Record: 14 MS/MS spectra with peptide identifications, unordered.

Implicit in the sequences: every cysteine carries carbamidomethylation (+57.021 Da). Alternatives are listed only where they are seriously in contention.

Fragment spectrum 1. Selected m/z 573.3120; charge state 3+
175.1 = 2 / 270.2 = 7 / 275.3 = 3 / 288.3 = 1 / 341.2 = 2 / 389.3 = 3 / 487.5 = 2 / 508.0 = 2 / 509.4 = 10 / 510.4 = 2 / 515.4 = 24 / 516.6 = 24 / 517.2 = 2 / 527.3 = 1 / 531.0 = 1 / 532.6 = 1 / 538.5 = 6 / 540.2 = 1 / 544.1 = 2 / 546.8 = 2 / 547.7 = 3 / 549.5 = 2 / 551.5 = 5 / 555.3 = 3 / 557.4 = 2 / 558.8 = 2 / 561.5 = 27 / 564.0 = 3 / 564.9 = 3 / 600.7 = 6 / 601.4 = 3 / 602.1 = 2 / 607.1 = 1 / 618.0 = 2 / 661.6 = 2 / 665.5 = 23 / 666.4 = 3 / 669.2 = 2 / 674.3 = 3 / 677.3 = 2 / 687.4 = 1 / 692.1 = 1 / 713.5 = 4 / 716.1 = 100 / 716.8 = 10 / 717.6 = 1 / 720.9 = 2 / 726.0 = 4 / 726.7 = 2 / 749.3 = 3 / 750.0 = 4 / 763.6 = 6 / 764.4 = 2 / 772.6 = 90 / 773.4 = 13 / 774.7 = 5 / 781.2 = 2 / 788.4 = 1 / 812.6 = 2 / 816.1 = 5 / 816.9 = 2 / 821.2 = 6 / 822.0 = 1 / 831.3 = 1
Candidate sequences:
  SSLTEADILSTLPDKK | 0.99
Annotation: 275.3 [y2 +KK], 665.5 [y12++], 716.1 [y13++ +T], 772.6 [y14++ +L], 515.4 [y14+++], 816.1 [y15++ +S], 175.1 [b2 +SS], 389.3 [b4 +LT], 509.4 [b10++], 270.2 [b3-H2O]

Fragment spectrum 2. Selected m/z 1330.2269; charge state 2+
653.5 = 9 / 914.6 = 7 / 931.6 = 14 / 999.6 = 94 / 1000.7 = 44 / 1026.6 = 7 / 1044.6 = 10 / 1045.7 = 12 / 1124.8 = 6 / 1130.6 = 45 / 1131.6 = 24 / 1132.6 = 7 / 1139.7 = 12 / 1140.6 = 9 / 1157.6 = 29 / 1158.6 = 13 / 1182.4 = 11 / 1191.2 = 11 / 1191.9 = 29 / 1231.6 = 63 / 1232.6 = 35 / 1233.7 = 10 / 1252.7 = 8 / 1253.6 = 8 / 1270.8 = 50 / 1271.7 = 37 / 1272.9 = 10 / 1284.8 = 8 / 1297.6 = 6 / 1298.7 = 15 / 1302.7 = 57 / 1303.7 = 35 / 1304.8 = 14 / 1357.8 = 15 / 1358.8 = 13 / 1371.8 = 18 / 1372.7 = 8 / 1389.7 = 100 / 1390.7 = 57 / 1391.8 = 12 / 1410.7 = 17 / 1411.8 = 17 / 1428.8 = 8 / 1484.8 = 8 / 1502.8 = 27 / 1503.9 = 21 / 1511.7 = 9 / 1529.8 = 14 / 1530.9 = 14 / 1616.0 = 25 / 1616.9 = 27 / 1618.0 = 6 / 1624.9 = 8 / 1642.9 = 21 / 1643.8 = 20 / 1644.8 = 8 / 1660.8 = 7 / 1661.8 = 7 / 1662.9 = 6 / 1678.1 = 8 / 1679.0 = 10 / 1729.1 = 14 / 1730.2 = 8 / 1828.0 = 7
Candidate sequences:
  FMPQSIQVILLSATMPVEVLDVTK | 0.90
Annotation: 999.6 [y9], 1130.6 [y10 +M], 1231.6 [y11 +T], 1302.7 [y12 +A], 1389.7 [y13 +S], 1502.8 [y14 +L], 1616.0 [y15 +L], 1729.1 [y16 +I], 1828.0 [y17 +V], 1191.2 [y22++], 1044.6 [b9], 1157.6 [b10 +L], 1270.8 [b11 +L], 1357.8 [b12 +S], 1428.8 [b13 +A], 1529.8 [b14 +T], 1660.8 [b15 +M], 1284.8 [y12-H2O], 1371.8 [y13-H2O], 1484.8 [y14-H2O], 1026.6 [b9-H2O], 1139.7 [b10-H2O], 1252.7 [b11-H2O], 1642.9 [b15-H2O], 1000.7 [y9 13C], 1131.6 [y10 13C], 1158.6 [b10 13C], 1232.6 [y11 13C], 1271.7 [b11 13C], 1303.7 [y12 13C], 1358.8 [b12 13C], 1390.7 [y13 13C], 1503.9 [y14 13C], 1530.9 [b14 13C], 1616.9 [y15 13C], 1661.8 [b15 13C], 1730.2 [y16 13C]

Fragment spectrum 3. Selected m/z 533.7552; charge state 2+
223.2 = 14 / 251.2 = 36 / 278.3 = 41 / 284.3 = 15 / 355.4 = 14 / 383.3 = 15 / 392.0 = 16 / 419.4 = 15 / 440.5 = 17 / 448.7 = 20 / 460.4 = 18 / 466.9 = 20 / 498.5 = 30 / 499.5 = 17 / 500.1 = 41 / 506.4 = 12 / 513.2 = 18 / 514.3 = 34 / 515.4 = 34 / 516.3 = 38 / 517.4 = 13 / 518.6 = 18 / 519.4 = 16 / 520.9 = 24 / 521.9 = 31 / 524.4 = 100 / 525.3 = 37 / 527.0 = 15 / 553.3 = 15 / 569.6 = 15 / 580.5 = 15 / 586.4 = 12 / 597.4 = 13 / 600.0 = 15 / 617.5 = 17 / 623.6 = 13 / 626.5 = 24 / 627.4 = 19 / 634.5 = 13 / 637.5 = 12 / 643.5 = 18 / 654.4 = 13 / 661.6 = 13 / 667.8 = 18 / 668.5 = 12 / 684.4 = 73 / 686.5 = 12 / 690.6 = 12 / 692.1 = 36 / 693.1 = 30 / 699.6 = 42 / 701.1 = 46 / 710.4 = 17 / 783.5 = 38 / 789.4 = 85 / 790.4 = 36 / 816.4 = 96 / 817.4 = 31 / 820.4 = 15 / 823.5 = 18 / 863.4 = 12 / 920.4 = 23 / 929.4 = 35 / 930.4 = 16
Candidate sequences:
  HLDFFEMK | 0.99
Annotation: 278.3 [y2 +MK], 816.4 [y6], 929.4 [y7 +L], 251.2 [b2 +HL], 513.2 [b4 +DF], 789.4 [b6 +FE], 920.4 [b7 +M], 223.2 [a2], 790.4 [b6 13C], 817.4 [y6 13C], 930.4 [y7 13C]

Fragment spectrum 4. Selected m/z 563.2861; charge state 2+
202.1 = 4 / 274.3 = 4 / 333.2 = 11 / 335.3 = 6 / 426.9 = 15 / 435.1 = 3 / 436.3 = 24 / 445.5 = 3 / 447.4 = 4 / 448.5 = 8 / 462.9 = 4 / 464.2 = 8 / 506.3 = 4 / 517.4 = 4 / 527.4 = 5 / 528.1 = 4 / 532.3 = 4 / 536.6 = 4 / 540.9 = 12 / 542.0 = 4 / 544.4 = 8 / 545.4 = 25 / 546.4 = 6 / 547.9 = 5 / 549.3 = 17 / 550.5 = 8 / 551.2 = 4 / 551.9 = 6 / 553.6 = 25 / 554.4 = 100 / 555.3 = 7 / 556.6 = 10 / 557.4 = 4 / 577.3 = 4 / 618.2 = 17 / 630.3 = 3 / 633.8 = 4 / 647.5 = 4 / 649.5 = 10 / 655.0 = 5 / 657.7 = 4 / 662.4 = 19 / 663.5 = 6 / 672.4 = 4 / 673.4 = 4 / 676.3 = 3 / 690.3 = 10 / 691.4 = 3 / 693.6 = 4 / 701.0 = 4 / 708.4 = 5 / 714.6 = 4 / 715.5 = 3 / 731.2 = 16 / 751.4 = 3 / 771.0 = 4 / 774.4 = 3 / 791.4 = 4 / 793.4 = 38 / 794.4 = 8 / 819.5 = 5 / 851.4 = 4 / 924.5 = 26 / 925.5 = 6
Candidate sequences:
  NSMMLLTTSK | 0.99
Annotation: 335.3 [y3 +TSK], 436.3 [y4 +T], 549.3 [y5 +L], 662.4 [y6 +L], 793.4 [y7 +M], 924.5 [y8 +M], 506.3 [y9++ +S], 202.1 [b2 +NS], 333.2 [b3 +M], 464.2 [b4 +M], 577.3 [b5 +L], 690.3 [b6 +L], 791.4 [b7 +T], 532.3 [y5-NH3], 672.4 [b6-H2O], 774.4 [b7-NH3], 554.4 [p-H2O++], 550.5 [y5 13C], 663.5 [y6 13C], 691.4 [b6 13C], 794.4 [y7 13C], 925.5 [y8 13C]

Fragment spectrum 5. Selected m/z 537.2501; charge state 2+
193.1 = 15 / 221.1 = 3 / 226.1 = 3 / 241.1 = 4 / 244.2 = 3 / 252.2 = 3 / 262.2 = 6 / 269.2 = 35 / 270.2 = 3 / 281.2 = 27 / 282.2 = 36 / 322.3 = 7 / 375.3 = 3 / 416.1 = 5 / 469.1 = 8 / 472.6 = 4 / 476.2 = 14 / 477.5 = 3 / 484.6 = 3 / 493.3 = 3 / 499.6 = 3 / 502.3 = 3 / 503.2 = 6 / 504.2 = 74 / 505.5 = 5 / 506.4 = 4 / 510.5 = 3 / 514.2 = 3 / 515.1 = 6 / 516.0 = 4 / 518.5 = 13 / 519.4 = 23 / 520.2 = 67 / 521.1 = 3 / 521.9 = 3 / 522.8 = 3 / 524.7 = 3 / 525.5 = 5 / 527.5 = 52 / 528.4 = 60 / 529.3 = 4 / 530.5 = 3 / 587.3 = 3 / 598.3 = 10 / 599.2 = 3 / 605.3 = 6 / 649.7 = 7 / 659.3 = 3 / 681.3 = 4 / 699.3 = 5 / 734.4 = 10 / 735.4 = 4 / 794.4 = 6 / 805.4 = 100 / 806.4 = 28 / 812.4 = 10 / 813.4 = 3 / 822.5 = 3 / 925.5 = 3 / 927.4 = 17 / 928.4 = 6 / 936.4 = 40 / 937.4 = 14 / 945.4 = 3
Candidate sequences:
  HMAEETLDK | 0.99
Annotation: 262.2 [y2 +DK], 375.3 [y3 +L], 476.2 [y4 +T], 605.3 [y5 +E], 734.4 [y6 +E], 805.4 [y7 +A], 936.4 [y8 +M], 269.2 [b2 +HM], 469.1 [b4 +AE], 598.3 [b5 +E], 699.3 [b6 +T], 812.4 [b7 +L], 927.4 [b8 +D], 244.2 [y2-H2O], 587.3 [y5-H2O], 681.3 [b6-H2O], 794.4 [b7-H2O], 241.1 [a2], 528.4 [p-H2O++], 599.2 [b5 13C], 735.4 [y6 13C], 806.4 [y7 13C], 813.4 [b7 13C], 928.4 [b8 13C], 937.4 [y8 13C]

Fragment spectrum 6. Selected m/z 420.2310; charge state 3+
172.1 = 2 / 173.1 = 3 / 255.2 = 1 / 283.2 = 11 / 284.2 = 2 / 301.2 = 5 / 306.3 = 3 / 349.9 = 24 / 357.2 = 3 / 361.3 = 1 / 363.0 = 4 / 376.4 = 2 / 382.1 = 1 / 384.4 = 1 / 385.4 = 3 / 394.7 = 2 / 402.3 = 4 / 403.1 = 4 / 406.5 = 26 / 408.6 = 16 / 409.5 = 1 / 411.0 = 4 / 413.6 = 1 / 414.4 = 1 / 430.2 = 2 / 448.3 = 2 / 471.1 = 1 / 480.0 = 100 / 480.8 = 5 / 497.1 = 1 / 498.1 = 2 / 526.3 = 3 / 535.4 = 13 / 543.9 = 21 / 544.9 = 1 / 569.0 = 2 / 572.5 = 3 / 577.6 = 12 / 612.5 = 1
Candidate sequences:
  DGQFLSHLLTK | 0.99
Annotation: 306.3 [y5++], 349.9 [y6++ +S], 406.5 [y7++ +L], 480.0 [y8++ +F], 543.9 [y9++ +Q], 572.5 [y10++ +G], 173.1 [b2 +DG], 301.2 [b3 +Q], 283.2 [b3-H2O]

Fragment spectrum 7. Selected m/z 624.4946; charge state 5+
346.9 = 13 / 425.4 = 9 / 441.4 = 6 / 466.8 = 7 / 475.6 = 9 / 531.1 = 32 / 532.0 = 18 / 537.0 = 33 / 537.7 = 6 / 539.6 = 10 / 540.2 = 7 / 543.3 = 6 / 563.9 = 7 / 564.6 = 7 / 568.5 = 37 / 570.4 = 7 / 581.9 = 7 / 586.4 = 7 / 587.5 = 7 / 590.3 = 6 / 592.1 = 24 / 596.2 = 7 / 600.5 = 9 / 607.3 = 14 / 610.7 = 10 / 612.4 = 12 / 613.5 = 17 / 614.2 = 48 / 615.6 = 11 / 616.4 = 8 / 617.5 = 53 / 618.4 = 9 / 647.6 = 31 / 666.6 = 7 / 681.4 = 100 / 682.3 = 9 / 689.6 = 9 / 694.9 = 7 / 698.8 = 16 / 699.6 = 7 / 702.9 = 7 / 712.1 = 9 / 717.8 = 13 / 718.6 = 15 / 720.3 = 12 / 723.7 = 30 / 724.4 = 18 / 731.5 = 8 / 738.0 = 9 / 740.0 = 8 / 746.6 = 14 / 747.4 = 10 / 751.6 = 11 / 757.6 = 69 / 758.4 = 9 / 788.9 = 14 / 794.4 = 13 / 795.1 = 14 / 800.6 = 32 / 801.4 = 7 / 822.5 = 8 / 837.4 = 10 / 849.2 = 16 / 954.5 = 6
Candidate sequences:
  YKEEGLETQTSEDQKNVEESISHYFK | 0.99
Annotation: 681.4 [y5], 794.4 [y6 +I], 441.4 [y7++ +S], 570.4 [y9++ +EE], 537.0 [y13+++], 647.6 [y16+++ +SED], 723.7 [y18+++ +QT], 757.6 [y19+++ +T], 800.6 [y20+++ +E], 607.3 [b5], 720.3 [b6 +L], 849.2 [b7 +E], 425.4 [b7++], 682.3 [y5 13C]

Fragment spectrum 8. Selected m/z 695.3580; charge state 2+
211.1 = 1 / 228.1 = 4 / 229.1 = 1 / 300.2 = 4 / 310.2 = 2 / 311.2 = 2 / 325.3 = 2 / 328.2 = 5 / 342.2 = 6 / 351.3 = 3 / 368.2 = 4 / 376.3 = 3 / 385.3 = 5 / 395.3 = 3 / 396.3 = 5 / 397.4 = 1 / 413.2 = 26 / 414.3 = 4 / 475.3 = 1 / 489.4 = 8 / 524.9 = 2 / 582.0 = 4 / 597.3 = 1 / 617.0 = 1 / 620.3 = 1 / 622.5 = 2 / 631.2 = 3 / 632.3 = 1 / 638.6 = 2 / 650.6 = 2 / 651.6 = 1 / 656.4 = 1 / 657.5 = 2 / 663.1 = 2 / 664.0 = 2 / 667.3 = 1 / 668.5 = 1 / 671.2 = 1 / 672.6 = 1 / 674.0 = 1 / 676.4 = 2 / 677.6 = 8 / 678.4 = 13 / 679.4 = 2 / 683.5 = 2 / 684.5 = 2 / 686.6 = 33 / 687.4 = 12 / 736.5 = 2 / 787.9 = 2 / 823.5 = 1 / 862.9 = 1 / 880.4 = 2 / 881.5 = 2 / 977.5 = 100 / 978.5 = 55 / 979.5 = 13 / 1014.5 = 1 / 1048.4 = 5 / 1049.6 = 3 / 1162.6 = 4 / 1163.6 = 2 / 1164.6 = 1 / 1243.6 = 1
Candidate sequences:
  LNNAPGSNFVSAAK | 0.99
Annotation: 376.3 [y4], 977.5 [y10], 489.4 [y10++], 1048.4 [y11 +A], 1162.6 [y12 +N], 582.0 [y12++], 228.1 [b2 +LN], 342.2 [b3 +N], 413.2 [b4 +A], 395.3 [b4-H2O], 396.3 [b4-NH3], 385.3 [a4], 686.6 [p-H2O++], 397.4 [b4-NH3 13C], 414.3 [b4 13C], 978.5 [y10 13C], 1049.6 [y11 13C], 1163.6 [y12 13C]

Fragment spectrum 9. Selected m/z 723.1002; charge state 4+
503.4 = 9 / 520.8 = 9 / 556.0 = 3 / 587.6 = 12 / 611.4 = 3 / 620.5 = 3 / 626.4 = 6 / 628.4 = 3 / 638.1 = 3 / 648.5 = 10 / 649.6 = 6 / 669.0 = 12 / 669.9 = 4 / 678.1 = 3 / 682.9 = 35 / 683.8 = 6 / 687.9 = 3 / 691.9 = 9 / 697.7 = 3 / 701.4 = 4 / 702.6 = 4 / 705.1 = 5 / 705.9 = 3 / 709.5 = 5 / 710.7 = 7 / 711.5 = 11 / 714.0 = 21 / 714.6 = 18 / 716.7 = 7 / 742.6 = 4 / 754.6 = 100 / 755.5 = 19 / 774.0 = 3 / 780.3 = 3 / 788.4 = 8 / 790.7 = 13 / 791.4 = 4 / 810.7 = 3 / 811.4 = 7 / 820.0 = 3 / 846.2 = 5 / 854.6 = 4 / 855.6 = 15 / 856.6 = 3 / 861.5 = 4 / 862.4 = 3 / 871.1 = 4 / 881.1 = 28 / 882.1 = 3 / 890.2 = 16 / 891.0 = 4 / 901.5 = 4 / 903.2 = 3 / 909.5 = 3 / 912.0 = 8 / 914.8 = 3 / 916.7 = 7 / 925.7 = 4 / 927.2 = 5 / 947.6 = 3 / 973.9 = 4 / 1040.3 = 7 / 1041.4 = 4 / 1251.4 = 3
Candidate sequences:
  YPYGQDSNDAGTLPTQQYGVSLHHIK | 0.90
Annotation: 754.6 [y13++], 503.4 [y13+++], 861.5 [y15++ +TL], 890.2 [y16++ +G], 1040.3 [b9], 520.8 [b9++], 691.9 [b13++], 790.7 [b15++ +PT], 881.1 [y16-H2O++], 1251.4 [b12-H2O], 682.9 [b13-H2O++], 1041.4 [b9 13C]

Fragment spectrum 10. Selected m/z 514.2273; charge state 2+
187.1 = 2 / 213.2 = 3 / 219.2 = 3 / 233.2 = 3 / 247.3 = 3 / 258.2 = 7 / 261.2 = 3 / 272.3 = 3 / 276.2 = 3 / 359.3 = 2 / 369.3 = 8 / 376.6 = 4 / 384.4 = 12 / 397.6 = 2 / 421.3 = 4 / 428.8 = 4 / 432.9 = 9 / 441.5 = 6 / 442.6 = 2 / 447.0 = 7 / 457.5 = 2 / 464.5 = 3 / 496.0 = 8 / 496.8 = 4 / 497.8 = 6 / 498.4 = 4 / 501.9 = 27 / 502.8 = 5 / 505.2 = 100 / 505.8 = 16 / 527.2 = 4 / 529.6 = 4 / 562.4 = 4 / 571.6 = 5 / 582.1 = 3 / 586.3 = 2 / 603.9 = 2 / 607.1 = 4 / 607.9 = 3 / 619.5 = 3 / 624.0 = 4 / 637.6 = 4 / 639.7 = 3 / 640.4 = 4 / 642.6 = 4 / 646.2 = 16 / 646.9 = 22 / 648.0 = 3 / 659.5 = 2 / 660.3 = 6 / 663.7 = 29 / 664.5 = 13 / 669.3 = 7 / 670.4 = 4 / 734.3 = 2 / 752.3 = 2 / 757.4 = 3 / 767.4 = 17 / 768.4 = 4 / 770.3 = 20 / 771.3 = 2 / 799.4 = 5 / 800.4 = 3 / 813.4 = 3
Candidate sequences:
  AWTYDDTR | 0.99
Annotation: 276.2 [y2 +TR], 669.3 [y5 +YDD], 770.3 [y6 +T], 359.3 [b3 +AWT], 734.3 [b6-H2O], 505.2 [p-H2O++], 670.4 [y5 13C], 771.3 [y6 13C]

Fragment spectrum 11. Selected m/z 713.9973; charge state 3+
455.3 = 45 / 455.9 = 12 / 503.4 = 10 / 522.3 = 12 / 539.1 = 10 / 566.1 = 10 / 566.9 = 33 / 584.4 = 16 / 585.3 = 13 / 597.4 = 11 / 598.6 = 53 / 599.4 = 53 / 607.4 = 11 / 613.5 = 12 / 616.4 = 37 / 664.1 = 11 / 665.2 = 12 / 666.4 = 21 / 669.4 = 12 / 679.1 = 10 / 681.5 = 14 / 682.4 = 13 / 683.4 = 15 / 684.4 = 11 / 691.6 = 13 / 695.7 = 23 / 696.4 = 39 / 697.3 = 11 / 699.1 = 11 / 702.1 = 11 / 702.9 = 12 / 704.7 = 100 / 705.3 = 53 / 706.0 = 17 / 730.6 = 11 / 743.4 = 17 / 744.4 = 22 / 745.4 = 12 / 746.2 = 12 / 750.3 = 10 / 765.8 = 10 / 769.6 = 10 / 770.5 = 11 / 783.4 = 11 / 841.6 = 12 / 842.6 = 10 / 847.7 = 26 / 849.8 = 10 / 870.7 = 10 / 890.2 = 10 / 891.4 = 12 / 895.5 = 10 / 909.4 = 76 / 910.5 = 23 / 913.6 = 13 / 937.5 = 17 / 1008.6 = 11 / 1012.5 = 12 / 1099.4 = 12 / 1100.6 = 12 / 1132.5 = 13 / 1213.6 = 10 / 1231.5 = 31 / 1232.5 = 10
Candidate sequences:
  GGSDVASGTETVAVPQSDGSYR | 0.90
Annotation: 597.4 [y5], 909.4 [y8 +PQS], 455.3 [y8++], 1008.6 [y9 +V], 704.7 [y13++], 1132.5 [b13], 566.9 [b13++], 1231.5 [b14 +V], 616.4 [b14++], 910.5 [y8 13C], 1232.5 [b14 13C]

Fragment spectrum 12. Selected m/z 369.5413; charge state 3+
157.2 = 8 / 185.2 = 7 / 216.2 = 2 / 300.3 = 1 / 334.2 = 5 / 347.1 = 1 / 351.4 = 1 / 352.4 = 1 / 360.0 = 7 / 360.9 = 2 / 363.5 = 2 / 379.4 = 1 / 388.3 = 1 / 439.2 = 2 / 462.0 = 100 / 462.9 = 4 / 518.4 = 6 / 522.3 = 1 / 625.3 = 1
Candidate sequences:
  ALFEEEKLK | 0.90
Annotation: 462.0 [y7++], 518.4 [y8++ +L], 185.2 [b2 +AL], 360.0 [b6++], 157.2 [a2]

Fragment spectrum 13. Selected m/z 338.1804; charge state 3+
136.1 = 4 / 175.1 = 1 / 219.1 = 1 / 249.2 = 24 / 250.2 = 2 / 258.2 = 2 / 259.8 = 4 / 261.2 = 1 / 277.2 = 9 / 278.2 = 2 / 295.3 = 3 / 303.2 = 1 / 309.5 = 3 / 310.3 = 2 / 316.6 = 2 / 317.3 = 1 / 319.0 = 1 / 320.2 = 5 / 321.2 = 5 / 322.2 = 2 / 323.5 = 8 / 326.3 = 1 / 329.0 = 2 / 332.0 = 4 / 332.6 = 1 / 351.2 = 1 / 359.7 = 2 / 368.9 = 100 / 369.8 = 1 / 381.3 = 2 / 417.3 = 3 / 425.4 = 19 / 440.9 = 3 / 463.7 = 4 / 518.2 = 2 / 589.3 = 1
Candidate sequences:
  YIFAHFSK | 0.99
Annotation: 518.2 [y4], 259.8 [y4++], 295.3 [y5++ +A], 368.9 [y6++ +F], 425.4 [y7++ +I], 277.2 [b2 +YI], 249.2 [a2]

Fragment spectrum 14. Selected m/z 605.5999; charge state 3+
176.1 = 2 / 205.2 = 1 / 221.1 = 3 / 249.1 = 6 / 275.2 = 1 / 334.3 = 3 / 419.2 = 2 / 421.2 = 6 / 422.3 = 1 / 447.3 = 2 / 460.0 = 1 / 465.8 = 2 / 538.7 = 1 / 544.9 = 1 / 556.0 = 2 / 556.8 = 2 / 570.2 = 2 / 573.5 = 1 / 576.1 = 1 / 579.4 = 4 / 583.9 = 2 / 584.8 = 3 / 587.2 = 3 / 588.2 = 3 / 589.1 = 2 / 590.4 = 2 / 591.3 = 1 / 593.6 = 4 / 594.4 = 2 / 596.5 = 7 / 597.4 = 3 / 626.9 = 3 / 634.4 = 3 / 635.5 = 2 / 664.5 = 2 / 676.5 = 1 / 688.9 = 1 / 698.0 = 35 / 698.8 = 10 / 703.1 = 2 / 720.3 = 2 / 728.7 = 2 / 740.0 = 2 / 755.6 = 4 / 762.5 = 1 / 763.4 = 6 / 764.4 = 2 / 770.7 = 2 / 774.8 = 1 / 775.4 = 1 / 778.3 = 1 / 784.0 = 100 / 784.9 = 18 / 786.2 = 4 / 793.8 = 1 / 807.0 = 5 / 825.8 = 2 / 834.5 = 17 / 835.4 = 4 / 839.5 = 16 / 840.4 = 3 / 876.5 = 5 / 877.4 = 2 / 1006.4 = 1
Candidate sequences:
  FTGDPSYEFEHTEQK | 0.90
Annotation: 698.0 [y11++], 755.6 [y12++ +D], 784.0 [y13++ +G], 834.5 [y14++ +T], 249.1 [b2 +FT], 421.2 [b4 +GD], 221.1 [a2], 422.3 [b4 13C]

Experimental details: The sample was prepared from Magallana gigas. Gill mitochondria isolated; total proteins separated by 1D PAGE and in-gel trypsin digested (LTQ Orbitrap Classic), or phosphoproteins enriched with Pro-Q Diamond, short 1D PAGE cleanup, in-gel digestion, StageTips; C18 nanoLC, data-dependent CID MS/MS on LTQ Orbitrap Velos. The peptides come from proteins digested with trypsin. The fragment scans are low resolution (about ±0.5 m/z).